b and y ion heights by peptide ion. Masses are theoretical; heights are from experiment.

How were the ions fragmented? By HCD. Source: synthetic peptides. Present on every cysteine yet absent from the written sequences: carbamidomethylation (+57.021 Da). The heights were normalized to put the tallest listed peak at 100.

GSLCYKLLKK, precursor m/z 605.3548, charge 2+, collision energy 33
(147.113; 100) y1
(952.565; 75) y7
(792.534; 55) y6
(822.418; 52) b7
(275.208; 44) y2
(935.502; 40) b8
(476.786; 37) y7(2+)
(533.328; 35) y8(2+)
(629.471; 31) y5
(501.376; 26) y4
(388.292; 20) y3
(576.844; 16) y9(2+)
(418.175; 15) b4
(1065.649; 12) y8
(145.061; 10) b2
(581.239; 9) b5
(258.145; 8) b3
(709.334; 7) b6
(1063.597; 5) b9

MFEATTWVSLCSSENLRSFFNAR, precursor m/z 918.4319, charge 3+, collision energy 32
(894.428; 100) y15(2+)
(943.963; 92) y16(2+)
(1037.002; 90) y17(2+)
(1087.526; 87) y18(2+)
(1173.568; 60) y20(2+)
(1138.050; 57) y19(2+)
(1238.090; 43) y21(2+)
(279.116; 36) b2
(408.159; 27) b3
(850.912; 16) y14(2+)
(794.370; 15) y13(2+)
(714.355; 15) y12(2+)
(479.196; 11) b4
(175.119; 9) y1
(1311.624; 7) y22(2+)
(562.802; 6) y9(2+)
(741.368; 5) y6

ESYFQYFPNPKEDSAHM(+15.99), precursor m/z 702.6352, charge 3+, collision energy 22
(726.317; 100) y12(2+)
(644.785; 73) y11(2+)
(790.346; 56) y13(2+)
(571.251; 53) y10(2+)
(863.880; 39) y14(2+)
(945.412; 12) y15(2+)
(380.145; 11) b3
(465.703; 8) y8(2+)
(217.082; 7) b2
(655.272; 4) b5
(522.724; 4) y9(2+)
(818.336; 4) b6
(1141.494; 3) y10
(930.399; 2) y8
(166.053; 2) y1
(461.181; 2) y4
(988.928; 1) y16(2+)
(965.404; 1) b7
(303.112; 1) y2
(705.251; 1) y6
(970.926; 1) b16(2+)
(1176.500; 1) b9
(417.177; 1) y7(2+)

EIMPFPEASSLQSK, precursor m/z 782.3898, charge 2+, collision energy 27
(946.484; 100) y9
(1190.605; 86) y11
(243.134; 51) b2
(661.326; 50) y12(2+)
(595.806; 48) y11(2+)
(473.746; 41) y9(2+)
(547.280; 12) y10(2+)
(1093.552; 11) y10
(374.174; 9) b3
(1321.646; 8) y12
(720.389; 8) y7
(649.352; 5) y6
(849.431; 5) y8
(471.227; 4) b4
(234.145; 3) y2
(562.320; 3) y5
(362.203; 3) y3
(618.296; 2) b5
(475.287; 2) y4
(147.113; 2) y1
(425.219; 1) y8(2+)

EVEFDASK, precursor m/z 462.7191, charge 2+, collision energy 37
(234.145; 100) y2
(305.182; 76) y3
(420.209; 69) y4
(567.277; 50) y5
(147.113; 45) y1
(696.320; 34) y6
(229.118; 11) b2
(795.388; 3) y7
(284.142; 1) y5(2+)

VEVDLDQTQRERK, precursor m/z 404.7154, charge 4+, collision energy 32
(229.118; 100) b2
(473.265; 87) y7(2+)
(530.778; 79) y8(2+)
(644.834; 60) y10(2+)
(587.320; 37) y9(2+)
(443.214; 29) b4
(328.187; 16) b3
(358.712; 8) y5(2+)
(303.214; 8) y2
(147.113; 5) y1
(432.257; 4) y3
(556.298; 4) b5
(694.368; 2) y11(2+)
(354.188; 1) y8(3+)
(506.262; 1) y12(3+)
(152.111; 1) y2(2+)
(671.325; 1) b6
(391.883; 1) y9(3+)

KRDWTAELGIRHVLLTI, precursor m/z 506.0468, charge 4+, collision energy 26
(559.318; 100) b14(3+)
(521.623; 55) b13(3+)
(597.013; 49) b15(3+)
(233.150; 44) y2
(132.102; 34) y1
(838.473; 29) b14(2+)
(630.695; 29) b16(3+)
(781.931; 26) b13(2+)
(732.397; 24) b12(2+)
(488.600; 14) b12(3+)
(895.015; 7) b15(2+)
(500.764; 5) b8(2+)
(631.695; 4) y16(3+)
(444.222; 3) b7(2+)
(529.275; 3) b9(2+)
(400.230; 2) b3
(663.867; 2) b11(2+)
(200.619; 2) b3(2+)
(346.234; 2) y3
(379.701; 2) b6(2+)
(479.293; 2) y13(3+)
(667.911; 1) y12(2+)